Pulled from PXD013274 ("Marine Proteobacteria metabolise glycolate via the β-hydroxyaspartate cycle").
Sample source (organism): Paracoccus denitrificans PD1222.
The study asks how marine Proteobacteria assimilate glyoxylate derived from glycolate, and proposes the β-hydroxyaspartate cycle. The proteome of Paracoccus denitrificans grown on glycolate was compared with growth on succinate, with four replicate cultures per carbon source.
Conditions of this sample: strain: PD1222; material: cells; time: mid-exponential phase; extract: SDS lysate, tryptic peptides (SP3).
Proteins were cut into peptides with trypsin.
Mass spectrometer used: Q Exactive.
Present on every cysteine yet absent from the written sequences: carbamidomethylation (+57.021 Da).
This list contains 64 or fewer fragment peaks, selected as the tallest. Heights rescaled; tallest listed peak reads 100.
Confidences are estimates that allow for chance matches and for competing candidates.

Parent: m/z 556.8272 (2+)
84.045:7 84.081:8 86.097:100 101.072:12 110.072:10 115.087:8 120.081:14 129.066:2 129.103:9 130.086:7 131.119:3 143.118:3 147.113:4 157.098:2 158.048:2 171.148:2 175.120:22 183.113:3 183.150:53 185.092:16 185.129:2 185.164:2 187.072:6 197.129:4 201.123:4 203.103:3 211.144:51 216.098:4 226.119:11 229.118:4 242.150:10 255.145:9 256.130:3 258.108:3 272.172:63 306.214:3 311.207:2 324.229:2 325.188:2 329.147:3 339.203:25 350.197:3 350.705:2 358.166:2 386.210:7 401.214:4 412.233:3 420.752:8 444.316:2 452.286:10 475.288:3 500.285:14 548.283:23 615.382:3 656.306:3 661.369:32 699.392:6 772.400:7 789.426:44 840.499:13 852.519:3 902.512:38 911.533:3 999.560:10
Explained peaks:
imm E-H2O: 84.05
imm L/I: 86.10
imm Q: 101.07
imm F: 120.08
y(1): 175.12
a(2): 183.15
b(2): 211.14
internal LQ: 242.15
y(2)-NH3: 255.15
y(2): 272.17
b(3)-H2O: 306.21
b(3): 324.23
internal PLQ: 339.20
y(6)-H2O++: 386.21
y(3): 401.21
b(4): 452.29
y(8)++: 500.29
y(4): 548.28
y(5): 661.37
y(6)-NH3: 772.40
y(6): 789.43
y(7): 902.51
y(8): 999.56
Best candidate: LPLQIFEPR
Posterior probability: 99%
Competing matches: none
Elemental formula: C53H85N13O13; Cleavages seen: 8 of 8; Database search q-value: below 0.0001; Protein match: Peptidase S16, lon domain protein (Pden_2370, A1B4L6); Protein positions: 27-35; Protein's organism: Paracoccus denitrificans